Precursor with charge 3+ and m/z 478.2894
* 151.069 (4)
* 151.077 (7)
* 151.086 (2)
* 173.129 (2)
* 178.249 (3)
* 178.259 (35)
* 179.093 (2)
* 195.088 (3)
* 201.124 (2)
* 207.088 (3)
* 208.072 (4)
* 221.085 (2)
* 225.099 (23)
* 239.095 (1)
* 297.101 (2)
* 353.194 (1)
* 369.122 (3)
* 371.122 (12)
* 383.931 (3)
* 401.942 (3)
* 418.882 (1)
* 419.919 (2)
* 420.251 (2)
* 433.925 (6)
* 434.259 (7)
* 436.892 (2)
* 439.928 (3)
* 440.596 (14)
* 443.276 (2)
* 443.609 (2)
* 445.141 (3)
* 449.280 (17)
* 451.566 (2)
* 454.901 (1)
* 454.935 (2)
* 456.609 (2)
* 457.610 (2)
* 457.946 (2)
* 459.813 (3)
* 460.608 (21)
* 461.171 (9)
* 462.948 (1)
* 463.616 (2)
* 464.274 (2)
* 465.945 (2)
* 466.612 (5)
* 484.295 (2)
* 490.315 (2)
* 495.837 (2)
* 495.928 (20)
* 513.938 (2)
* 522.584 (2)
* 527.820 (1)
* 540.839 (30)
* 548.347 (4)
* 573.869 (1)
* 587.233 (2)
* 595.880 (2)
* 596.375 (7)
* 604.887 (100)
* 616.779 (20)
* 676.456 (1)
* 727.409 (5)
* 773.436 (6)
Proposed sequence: SHKTFRIKRFL (0.90)
Modified residues: none; Formula: C67H109N21O14; Theoretical neutral mass: 1431.8463 Da; Error: +0.1 ppm; Explained intensity: 42%; Bond coverage: 5 of 10; Source protein: Large ribosomal subunit protein eL39 (RPL39, P62891); Taxon: Homo sapiens; Measured neutral mass: 1431.846 Da
Annotation: 676.456: y5; 490.315: y7^2; 540.839: y8^2; 604.887: y9^2; 449.280: y10^3; 225.099: b2; 353.194: b3; 595.880: y9-H2O^2; 596.375: y9-NH3^2; 207.088: b2-H2O

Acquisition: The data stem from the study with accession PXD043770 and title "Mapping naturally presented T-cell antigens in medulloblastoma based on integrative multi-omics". Sample origin: Homo sapiens. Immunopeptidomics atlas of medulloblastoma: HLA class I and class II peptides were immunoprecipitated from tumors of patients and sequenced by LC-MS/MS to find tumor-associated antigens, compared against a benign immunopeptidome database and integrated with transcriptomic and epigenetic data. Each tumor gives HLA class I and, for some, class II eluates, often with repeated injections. Protease treatment was omitted before the peptides were measured. How were the spectra acquired? On Orbitrap Fusion Lumos, using CID.